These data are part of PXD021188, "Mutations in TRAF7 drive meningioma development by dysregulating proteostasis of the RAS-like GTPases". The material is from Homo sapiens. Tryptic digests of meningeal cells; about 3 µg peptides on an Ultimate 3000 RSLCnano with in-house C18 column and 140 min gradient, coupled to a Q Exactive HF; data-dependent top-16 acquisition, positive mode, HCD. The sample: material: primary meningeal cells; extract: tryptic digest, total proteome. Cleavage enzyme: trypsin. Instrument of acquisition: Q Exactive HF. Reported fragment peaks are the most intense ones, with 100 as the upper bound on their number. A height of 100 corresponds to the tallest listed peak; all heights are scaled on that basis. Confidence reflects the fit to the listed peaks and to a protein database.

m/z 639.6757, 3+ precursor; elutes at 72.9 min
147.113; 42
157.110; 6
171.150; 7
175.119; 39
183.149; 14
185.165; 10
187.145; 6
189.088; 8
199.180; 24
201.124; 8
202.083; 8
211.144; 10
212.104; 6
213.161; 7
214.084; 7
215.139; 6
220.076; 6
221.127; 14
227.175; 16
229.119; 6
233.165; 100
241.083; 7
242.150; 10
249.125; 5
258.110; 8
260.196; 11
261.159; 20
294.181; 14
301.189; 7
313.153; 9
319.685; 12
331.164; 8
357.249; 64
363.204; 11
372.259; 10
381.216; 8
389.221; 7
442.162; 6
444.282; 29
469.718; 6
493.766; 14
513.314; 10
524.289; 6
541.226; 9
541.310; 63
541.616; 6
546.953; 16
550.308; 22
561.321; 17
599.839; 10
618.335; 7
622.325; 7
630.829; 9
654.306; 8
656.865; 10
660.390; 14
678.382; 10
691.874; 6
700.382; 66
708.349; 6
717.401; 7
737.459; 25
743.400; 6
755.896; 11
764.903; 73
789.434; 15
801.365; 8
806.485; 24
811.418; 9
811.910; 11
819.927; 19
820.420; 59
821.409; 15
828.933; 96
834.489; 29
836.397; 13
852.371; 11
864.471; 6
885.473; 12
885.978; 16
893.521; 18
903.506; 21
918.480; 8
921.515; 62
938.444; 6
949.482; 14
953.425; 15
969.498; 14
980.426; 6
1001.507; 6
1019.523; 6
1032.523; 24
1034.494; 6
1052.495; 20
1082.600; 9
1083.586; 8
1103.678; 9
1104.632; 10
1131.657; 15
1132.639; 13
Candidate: FLQESNVLYQHNLRR
Est. probability: 99%
Modifications: none
Calculated monoisotopic mass: 1916.0017 Da
Bonds covered: 9 of 14
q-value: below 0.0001
Species: Homo sapiens
Peaks accounted for: 233.165 [a2], 828.933 [y13^2], 764.903 [y12^2], 700.382 [y11^2], 820.420 [y13-NH3^2], 175.119 [y1], 550.308 [y8^2], 261.159 [b2], 819.927 [y13-H2O^2], 885.978 [y14^2 isotope], 493.766 [y7^2], 969.498 [y7-NH3], 885.473 [y14^2], 755.896 [y12-H2O^2], 599.839 [y9^2], 242.150 [int. LQ], 185.165 [int. VL-CO], 656.865 [y10^2], 678.382 [y5-NH3], 258.110 [int. QE], 202.083 [int. SN], 213.161 [int. VL], 389.221 [b3], 691.874 [y11-NH3^2], 157.110 [y1-H2O]